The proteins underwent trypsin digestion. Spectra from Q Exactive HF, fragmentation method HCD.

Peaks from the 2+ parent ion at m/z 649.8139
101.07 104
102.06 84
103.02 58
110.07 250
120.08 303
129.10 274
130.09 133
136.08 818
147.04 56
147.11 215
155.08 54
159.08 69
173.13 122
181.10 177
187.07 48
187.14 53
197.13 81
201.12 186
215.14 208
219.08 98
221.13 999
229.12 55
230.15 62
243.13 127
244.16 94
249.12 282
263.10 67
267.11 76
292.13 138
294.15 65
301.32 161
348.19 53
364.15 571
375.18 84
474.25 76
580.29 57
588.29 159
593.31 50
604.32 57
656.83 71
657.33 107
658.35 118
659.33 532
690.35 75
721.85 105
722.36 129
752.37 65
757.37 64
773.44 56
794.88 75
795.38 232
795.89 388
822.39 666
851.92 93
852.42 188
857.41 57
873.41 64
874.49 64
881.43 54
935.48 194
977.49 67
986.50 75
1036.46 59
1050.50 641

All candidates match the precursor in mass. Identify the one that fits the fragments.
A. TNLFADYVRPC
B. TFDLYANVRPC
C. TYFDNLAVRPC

B, TFDLYANVRPC. Tally of matched b and y ions: 3 for A, 10 for B and 3 for C.

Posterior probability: 99%
Ion assignments:
* 120.08 = imm(F)
* 136.08 = imm(Y)
* 201.12 = int(DL-CO)
* 219.08 = y2
* 221.13 = a2
* 229.12 = int(DL)
* 249.12 = b2
* 263.10 = int(FD)
* 348.19 = int(LYA)
* 364.15 = b3
* 375.18 = y3
* 474.25 = y4
* 580.29 = b10-H2O^2
* 588.29 = y5
* 659.33 = y6
* 822.39 = y7
* 935.48 = y8
* 1050.50 = y9